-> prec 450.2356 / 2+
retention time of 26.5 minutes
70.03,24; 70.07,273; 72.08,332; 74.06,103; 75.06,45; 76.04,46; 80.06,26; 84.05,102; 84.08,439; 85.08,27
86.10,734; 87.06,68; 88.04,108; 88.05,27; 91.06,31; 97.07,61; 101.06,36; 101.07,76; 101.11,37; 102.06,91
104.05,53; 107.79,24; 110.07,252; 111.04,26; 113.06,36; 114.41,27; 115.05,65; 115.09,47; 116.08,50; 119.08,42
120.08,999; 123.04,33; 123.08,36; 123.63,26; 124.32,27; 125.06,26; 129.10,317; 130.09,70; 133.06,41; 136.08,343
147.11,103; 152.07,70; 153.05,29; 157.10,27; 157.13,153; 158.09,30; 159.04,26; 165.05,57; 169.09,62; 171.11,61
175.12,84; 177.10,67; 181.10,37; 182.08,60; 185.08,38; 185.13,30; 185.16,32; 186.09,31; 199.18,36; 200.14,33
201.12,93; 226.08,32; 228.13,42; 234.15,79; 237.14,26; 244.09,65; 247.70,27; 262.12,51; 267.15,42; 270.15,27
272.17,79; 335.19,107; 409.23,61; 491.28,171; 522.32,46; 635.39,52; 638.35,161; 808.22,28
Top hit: GGFFGVTSK [99%]
Formula: C42H62N10O12
Calculated monoisotopic mass: 898.4549 Da
Share of listed intensity explained: 41%
Backbone bonds with an ion: 6 of 8
From protein: Amidophosphoribosyltransferase (ANACAC_02237, B0MFY7)
Taxon: Anaerostipes caccae
Observed mass: 898.457 Da
Residues the ladder does not order: G5-V6
Annotated peaks: 72.08 is imm(V), 74.06 is imm(T), 84.08 is imm(K-NH3), 87.06 is a_2, 101.11 is imm(K), 115.05 is b_2, 120.08 is imm(F), 129.10 is y_1-H2O, 130.09 is y_1-NH3, 147.11 is y_1, 234.15 is y_2, 262.12 is b_3, 335.19 is y_3, 491.28 is y_5, 638.35 is y_6

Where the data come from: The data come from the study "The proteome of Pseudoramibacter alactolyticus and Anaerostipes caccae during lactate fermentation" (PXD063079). The study's record names Anaerostipes caccae and Pseudoramibacter alactolyticus. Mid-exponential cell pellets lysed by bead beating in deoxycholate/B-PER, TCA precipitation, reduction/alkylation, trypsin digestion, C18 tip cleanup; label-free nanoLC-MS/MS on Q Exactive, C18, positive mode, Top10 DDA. Sample details: material: cells; time: mid-exponential phase. Proteolysis was carried out with trypsin. Measured on Q Exactive (HCD).